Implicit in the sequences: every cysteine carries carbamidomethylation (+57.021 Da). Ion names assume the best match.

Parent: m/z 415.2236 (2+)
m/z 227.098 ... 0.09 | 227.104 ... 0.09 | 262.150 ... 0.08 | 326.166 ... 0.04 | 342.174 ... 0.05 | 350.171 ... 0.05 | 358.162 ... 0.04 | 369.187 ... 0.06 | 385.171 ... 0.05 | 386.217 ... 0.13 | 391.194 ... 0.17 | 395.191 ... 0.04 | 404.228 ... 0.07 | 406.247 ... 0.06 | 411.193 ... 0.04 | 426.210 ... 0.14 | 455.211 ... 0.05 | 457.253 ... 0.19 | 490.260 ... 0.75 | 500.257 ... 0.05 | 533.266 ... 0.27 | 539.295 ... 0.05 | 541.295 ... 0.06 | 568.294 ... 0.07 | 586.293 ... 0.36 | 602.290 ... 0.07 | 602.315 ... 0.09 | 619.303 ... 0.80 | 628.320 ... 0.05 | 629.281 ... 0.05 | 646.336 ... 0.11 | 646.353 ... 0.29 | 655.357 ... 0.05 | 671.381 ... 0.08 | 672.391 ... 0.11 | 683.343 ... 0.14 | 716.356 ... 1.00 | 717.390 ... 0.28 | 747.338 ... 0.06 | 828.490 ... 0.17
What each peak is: internal PE at 227.104; y(2)+ at 262.150; y(6)-NH3++ at 350.171; internal EVE at 358.162; y(3)+ at 391.194; internal PEVE at 455.211; y(4)+ at 490.260; b(5)+ at 568.294; y(5)+ at 619.303; y(6)+ at 716.356
Sequence: LPEVESR
Estimated probability: 99%
Modified residues: none
Precursor error: -1.8 ppm
Intensity explained: 48%
Measured neutral mass: 828.433 Da
Residues the ladder does not order: S6-R7

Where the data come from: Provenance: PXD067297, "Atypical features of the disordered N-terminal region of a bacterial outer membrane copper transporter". The sample analysed here came from Caulobacter vibrioides NA1000. Enzyme: trypsin. Analysis was carried out on timsTOF Pro.